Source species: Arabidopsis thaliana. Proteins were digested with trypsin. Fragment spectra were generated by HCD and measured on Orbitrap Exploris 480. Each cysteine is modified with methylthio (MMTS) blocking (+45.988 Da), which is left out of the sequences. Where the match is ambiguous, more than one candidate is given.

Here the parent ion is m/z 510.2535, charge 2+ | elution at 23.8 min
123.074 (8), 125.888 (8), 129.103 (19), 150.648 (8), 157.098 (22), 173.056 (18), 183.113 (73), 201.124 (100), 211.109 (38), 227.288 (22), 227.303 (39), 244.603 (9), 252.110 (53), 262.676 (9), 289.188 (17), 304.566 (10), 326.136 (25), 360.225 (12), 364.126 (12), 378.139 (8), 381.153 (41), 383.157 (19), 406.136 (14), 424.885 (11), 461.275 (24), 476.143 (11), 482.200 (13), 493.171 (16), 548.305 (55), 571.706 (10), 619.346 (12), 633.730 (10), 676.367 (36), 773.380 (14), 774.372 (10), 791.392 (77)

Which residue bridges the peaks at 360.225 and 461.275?
The observed gap, 101.050, agrees with the residue mass of threonine (T), 101.048.

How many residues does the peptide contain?
11 residues.

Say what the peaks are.
y3 +AAK at 289.188; y4 +A at 360.225; y5 +T at 461.275; y6 +S at 548.305; y7 +A at 619.346; y8 +G at 676.367; y9 +D at 791.392; y1-H2O at 129.103; y9-H2O at 773.380; y9-NH3 at 774.372; b2-H2O at 211.109; b3-H2O at 326.136; b4-H2O at 383.157; a2 at 201.124; internal DG at 173.056

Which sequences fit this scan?
EVDGASTAAAK
Chance of being right: 99%